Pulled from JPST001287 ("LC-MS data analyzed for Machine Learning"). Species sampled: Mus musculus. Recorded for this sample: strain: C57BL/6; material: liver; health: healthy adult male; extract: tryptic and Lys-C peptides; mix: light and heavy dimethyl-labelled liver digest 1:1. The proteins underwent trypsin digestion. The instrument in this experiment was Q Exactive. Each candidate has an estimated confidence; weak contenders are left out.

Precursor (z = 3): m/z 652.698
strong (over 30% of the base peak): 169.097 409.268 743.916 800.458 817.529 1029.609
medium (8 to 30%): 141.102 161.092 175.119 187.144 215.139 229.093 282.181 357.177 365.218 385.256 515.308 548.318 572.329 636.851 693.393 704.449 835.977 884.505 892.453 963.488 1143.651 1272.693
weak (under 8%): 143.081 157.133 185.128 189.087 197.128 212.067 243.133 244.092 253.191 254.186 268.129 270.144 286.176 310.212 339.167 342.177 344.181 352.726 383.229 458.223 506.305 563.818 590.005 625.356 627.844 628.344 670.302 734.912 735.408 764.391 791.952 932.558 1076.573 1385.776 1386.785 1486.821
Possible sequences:
1. STPAITLENPDIK[Dimethyl]YPLR - 90%
Modified residues: dimethylation on K13 | Explained intensity: 89% | Bond coverage: 14 of 16 | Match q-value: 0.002 | Species: Mus musculus | Order not fixed by the main ion series: S1-T2, P15-L16
Interpreted peaks: 141.10 internal-PA-CO, 157.13 internal-AI-CO, 161.09 a2, 169.10 internal-PA, 175.12 y1, 185.13 internal-AI, 187.14 internal-IT-CO, 189.09 b2, 197.13 internal-IT-H2O, 215.14 internal-IT, 243.13 internal-LE, 244.09 internal-EN, 268.13 b3-H2O, 270.14 internal-TPA, 282.18 internal-PAI, 286.18 internal-AIT, 339.17 b4-H2O, 344.18 internal-TLE, 352.73 y5^2, 357.18 b4, 383.23 internal-TPAI, 385.26 y3, 409.27 y6^2, 458.22 internal-TLEN, 506.31 y8-H2O^2, 515.31 y8^2, 548.32 y4, 563.82 y9-NH3^2, 572.33 y9^2, 590.01 y15^3, 625.36 internal-PAITLE, 627.84 y10-H2O^2, 628.34 y10-H2O^2 13C, 636.85 y10^2, 693.39 y11^2, 704.45 y5, 734.91 y12-H2O^2, 735.41 y12-NH3^2, 743.92 y12^2, 791.95 y13-NH3^2, 800.46 y13^2, 817.53 y6, 835.98 y14^2, 884.51 y15^2, 932.56 y7, 1029.61 y8, 1143.65 y9, 1272.69 y10, 1385.78 y11, 1386.79 y11 13C, 1486.82 y12